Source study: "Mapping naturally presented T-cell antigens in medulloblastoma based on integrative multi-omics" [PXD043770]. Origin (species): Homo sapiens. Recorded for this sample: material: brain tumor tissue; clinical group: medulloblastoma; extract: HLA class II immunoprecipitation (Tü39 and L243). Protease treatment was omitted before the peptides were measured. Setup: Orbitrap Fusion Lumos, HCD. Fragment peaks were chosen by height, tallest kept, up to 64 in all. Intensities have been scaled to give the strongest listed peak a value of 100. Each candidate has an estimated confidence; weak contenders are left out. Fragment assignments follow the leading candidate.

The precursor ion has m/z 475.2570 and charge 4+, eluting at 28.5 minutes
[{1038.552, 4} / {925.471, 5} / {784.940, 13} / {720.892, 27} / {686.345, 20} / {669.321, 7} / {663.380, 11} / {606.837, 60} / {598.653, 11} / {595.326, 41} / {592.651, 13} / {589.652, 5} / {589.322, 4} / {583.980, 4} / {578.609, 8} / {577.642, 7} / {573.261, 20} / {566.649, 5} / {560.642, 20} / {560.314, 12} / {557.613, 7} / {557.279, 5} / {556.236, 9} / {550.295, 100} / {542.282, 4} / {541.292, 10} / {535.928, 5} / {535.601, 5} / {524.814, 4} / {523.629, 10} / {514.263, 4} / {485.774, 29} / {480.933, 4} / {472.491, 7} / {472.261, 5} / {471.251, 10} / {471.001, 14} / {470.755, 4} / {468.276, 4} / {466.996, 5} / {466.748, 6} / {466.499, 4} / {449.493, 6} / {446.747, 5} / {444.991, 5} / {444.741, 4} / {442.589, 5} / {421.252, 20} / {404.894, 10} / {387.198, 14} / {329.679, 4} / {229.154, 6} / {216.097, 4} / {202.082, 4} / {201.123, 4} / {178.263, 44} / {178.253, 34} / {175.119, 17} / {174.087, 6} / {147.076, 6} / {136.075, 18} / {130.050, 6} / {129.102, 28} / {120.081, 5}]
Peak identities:
175.119 y1
387.198 y3
421.252 y7^2
485.774 y8^2
550.295 y9^2
606.837 y10^2
404.894 y10^3
663.380 y11^2
442.589 y11^3
720.892 y12^2
480.933 y12^3
784.940 y13^2
523.629 y13^3
595.326 y15^3
446.747 y15^4
202.082 b2
573.261 b5
686.345 b6
541.292 y9-H2O^2
556.236 b5-NH3
669.321 b6-NH3
174.087 a2
470.755 parent-H2O^4
471.001 parent-NH3^4
216.097 SQ internal
471.251 parent-NH3^4+i
Best hit: NSQKDILEEKRAVPDR
Probability correct: 0.99
PTMs: none
Elemental formula: C79H136N26O28
Error: -1.5 ppm
Matched intensity: 59%
Taxon: Homo sapiens
Measured neutral mass: 1896.999 Da
Order not fixed by the main ion series: K10-V13, P14-D15